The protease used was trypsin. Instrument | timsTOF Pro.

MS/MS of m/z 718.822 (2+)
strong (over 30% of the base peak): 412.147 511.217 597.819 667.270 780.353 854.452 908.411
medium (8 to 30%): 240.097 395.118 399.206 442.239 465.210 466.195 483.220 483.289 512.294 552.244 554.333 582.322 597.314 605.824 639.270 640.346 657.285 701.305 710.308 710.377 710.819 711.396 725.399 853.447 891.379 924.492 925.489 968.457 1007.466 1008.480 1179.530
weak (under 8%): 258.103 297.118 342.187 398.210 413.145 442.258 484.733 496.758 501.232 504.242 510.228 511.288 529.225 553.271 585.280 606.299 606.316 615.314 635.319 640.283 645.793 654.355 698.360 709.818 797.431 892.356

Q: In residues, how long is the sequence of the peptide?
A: Number of residues: 12.

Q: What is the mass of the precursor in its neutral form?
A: 1435.629 Da [(m/z − 1.00728) × 2].

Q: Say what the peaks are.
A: y_4 = 552.24, y_5 +D = 667.27, y_6 +I = 780.35, y_7 +Q = 908.41, y_8²⁺ +V = 504.24, y_10 +GD = 1179.53, b_5 = 529.23, b_6 +Q = 657.29, y_7-NH3 = 891.38, b_2-H2O = 240.10, b_3-H2O = 297.12, b_4-H2O = 412.15, b_5-H2O = 511.22, b_6-H2O = 639.27, a_5 = 501.23, precursor-H2O²⁺ = 709.82, precursor-NH3²⁺ = 710.31

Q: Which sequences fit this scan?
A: {"EQGDVQIDFDDR": 0.99}

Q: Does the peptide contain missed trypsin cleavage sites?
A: There are none.